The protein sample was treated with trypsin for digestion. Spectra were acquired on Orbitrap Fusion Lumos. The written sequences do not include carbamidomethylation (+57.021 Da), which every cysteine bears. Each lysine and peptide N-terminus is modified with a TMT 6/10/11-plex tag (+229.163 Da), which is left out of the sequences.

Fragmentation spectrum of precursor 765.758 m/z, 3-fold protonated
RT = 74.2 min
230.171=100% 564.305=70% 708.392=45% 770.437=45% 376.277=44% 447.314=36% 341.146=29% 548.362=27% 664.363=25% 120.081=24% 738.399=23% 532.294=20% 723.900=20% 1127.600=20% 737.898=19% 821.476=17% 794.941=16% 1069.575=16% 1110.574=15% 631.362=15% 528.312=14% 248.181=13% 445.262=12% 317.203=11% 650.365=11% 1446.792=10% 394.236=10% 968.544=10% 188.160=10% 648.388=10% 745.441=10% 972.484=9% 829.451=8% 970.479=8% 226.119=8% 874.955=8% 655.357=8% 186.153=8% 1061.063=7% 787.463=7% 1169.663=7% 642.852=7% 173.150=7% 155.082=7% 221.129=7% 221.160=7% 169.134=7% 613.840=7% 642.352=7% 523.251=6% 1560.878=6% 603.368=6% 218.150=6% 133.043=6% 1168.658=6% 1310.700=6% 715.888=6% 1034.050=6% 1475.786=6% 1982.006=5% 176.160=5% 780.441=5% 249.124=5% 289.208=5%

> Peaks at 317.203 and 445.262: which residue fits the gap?
The difference is 128.059, which corresponds to glutamine (Q), residue mass 128.059.

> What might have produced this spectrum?
  SQSVRPGADVTFICTAK [secure, 99%]

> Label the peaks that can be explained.
y1 376.277 | y2 447.314 | y3 548.362 | y4 708.392 | y5 821.476 | y6 968.544 | y8 1168.658 | y9^2 642.352 | b1 317.203 | b2 445.262 | b3 532.294 | b4 631.362 | b5 787.463 | b5^2 394.236 | b9 1127.600 | b9^2 564.305 | b10^2 613.840 | b11^2 664.363 | b12^2 737.898 | b5-17 770.437 | b9-17 1110.574 | b11-17 1310.700 | b11-18^2 655.357 | a1 289.208 | a4 603.368 | internal PG 155.082 | internal TF-28 221.129 | internal PGA 226.119 | internal TF 249.124 | internal PGAD 341.146 | F immonium 120.081 | C(cam) immonium 133.043 | intact tag 230.171 | y9^2 iso1 642.852 | b12^2 iso1 738.399 | y8 iso1 1169.663

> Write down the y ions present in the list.
y1, y2, y3, y4, y5, y6, y8 and y9.

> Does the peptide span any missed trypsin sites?
Missed sites: 0.